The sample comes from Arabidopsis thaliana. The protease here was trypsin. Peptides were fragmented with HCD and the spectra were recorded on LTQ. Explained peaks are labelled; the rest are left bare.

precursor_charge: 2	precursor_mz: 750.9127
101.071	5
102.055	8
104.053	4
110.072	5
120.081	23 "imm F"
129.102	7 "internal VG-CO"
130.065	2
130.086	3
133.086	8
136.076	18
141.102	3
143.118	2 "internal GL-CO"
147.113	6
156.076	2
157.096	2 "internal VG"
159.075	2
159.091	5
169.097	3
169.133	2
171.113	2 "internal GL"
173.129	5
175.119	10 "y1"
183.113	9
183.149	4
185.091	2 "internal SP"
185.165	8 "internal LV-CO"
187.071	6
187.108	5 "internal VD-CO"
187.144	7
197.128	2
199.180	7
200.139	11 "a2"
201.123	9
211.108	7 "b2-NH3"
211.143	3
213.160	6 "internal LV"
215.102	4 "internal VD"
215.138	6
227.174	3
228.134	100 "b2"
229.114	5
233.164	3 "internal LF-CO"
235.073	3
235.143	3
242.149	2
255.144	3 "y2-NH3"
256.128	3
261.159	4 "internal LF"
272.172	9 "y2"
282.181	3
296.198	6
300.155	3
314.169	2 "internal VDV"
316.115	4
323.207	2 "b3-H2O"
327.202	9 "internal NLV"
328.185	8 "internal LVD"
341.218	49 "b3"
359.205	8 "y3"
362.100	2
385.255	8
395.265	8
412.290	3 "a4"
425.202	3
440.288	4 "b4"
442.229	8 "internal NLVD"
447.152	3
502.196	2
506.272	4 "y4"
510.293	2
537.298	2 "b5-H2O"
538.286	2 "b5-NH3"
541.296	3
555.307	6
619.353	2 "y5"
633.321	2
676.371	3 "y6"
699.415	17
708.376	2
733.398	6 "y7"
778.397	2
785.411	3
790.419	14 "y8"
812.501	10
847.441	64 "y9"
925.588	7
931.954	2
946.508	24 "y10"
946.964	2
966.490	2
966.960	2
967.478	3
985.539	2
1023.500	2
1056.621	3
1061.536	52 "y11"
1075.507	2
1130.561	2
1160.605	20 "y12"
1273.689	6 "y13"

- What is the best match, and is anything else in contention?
  1) INLVDVGGGGLFSPR (0.99)